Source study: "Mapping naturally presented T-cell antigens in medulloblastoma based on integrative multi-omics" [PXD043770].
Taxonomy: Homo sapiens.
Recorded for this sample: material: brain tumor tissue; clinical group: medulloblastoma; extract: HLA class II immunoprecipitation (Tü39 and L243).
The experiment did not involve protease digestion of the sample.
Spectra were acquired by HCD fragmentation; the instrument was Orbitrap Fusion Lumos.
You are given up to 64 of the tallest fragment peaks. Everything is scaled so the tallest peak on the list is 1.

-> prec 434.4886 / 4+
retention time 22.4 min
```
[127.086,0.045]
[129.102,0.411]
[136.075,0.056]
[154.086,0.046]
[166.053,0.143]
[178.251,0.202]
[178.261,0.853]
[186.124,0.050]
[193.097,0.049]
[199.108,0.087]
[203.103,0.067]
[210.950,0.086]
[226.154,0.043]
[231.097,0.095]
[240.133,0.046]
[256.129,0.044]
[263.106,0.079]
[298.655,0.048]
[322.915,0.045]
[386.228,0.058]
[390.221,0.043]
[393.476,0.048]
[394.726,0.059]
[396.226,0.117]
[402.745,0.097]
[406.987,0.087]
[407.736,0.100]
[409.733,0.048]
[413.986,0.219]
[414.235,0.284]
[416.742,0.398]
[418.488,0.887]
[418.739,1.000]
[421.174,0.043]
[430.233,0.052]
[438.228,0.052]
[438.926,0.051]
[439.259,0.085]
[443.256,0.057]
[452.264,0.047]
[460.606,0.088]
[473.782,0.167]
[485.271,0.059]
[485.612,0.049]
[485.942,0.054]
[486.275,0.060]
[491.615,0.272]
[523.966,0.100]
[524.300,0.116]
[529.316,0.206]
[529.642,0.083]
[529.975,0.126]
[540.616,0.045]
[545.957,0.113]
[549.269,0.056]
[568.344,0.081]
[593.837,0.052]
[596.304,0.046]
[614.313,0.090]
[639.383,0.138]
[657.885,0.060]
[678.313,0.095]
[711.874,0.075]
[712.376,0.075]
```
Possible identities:
#1 GYRVRVTPKEKTGPM(+15.99) (fairly high)
PTMs: oxidation on M15 | Monoisotopic mass: 1733.9247 Da | Precursor error: +0.4 ppm | Share of listed intensity explained: 49% | Cleavages seen: 6 of 14 | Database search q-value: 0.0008 | Taxon: Homo sapiens
Ion assignments:
```
[127.086,0.045] [?]
[129.102,0.411] [?]
[136.075,0.056] [Y immonium]
[154.086,0.046] [?]
[166.053,0.143] [y(1)]
[178.251,0.202] [?]
[178.261,0.853] [?]
[186.124,0.050] [?]
[193.097,0.049] [a(2)]
[199.108,0.087] [y(2)-CH4SO]
[203.103,0.067] [?]
[210.950,0.086] [?]
[226.154,0.043] [?]
[231.097,0.095] [?]
[240.133,0.046] [?]
[256.129,0.044] [y(3)-CH4SO]
[263.106,0.079] [y(2)]
[298.655,0.048] [?]
[322.915,0.045] [?]
[386.228,0.058] [?]
[390.221,0.043] [?]
[393.476,0.048] [?]
[394.726,0.059] [?]
[396.226,0.117] [b(10)+++]
[402.745,0.097] [?]
[406.987,0.087] [?]
[407.736,0.100] [b(7)-H2O++]
[409.733,0.048] [?]
[413.986,0.219] [?]
[414.235,0.284] [?]
[416.742,0.398] [b(7)++]
[418.488,0.887] [precursor-CH4SO++++]
[418.739,1.000] [precursor-CH4SO++++ isotope]
[421.174,0.043] [y(4)]
[430.233,0.052] [precursor-NH3++++]
[438.228,0.052] [?]
[438.926,0.051] [b(11)+++]
[439.259,0.085] [?]
[443.256,0.057] [?]
[452.264,0.047] [?]
[460.606,0.088] [?]
[473.782,0.167] [?]
[485.271,0.059] [y(5)-CH4SO]
[485.612,0.049] [?]
[485.942,0.054] [?]
[486.275,0.060] [?]
[491.615,0.272] [b(13)+++]
[523.966,0.100] [b(14)+++]
[524.300,0.116] [b(14)+++ isotope]
[529.316,0.206] [b(9)++]
[529.642,0.083] [?]
[529.975,0.126] [?]
[540.616,0.045] [?]
[545.957,0.113] [?]
[549.269,0.056] [y(5)]
[568.344,0.081] [?]
[593.837,0.052] [b(10)++]
[596.304,0.046] [?]
[614.313,0.090] [y(6)-CH4SO]
[639.383,0.138] [?]
[657.885,0.060] [b(11)++]
[678.313,0.095] [y(6)]
[711.874,0.075] [?]
[712.376,0.075] [?]
```